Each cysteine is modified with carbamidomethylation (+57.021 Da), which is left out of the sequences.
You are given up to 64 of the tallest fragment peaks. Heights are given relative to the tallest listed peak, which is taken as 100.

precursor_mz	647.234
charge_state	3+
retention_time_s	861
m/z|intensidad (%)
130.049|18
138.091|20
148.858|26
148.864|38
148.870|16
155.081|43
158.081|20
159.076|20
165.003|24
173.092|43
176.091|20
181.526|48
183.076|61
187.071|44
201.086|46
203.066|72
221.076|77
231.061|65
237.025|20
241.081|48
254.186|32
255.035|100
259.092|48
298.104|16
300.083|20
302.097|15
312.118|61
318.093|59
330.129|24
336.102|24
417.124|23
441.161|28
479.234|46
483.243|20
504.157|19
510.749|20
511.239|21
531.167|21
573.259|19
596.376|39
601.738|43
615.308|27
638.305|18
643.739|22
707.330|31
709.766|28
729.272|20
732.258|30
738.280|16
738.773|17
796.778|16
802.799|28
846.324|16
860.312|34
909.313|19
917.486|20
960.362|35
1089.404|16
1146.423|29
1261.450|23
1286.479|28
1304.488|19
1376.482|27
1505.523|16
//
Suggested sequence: EAEEGEDDRDSANGEDDS (almost certain, 99%)
Mods: none
Elemental formula: C71H106N22O42
Calculated mass: 1938.6835 Da
Intensity explained: 53%
Backbone bonds with an ion: 9 of 17
From protein: Heterogeneous nuclear ribonucleoproteins C1/C2 (HNRNPC, P07910)
Neutral mass: 1938.680 Da
Ions assigned: y(2) +DS 221.076, y(3) +D 336.102, y(9) 909.313, b(2) +EA 201.086, b(3) +E 330.129, b(10) 1146.423, b(12) +SA 1304.488, b(13)++ +N 709.766, b(14)++ +G 738.280, b(15)++ +E 802.799, b(16)++ +D 860.312, y(2)-H2O 203.066, y(3)-H2O 318.093, y(5)-H2O 504.157, y(14)-H2O++ 732.258, y(15)-H2O++ 796.778, b(2)-H2O 183.076, b(3)-H2O 312.118, b(4)-H2O 441.161, b(12)-H2O 1286.479, b(12)-H2O++ 643.739, b(14)-H2O++ 729.272, a(2) 173.092, int. SA 159.076, int. EG 187.071, int. DD 231.061, int. EE-H2O 241.081, int. EE 259.092, int. GED 302.097, int. GEDD 417.124

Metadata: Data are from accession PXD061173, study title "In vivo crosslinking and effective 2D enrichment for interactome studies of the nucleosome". The sample analysed here came from Homo sapiens. Experimental condition: strain: K562; material: whole cells; treatment: in vivo crosslinking with DSBSO; dose: 2 mM DSBSO; extract: DBCO bead affinity enrichment of crosslinked peptides, size exclusion fractionation; fraction: SEC fraction 10. Digestion of the proteins employed trypsin. Mass spectrometer: Orbitrap Eclipse. Fragmentation method: HCD.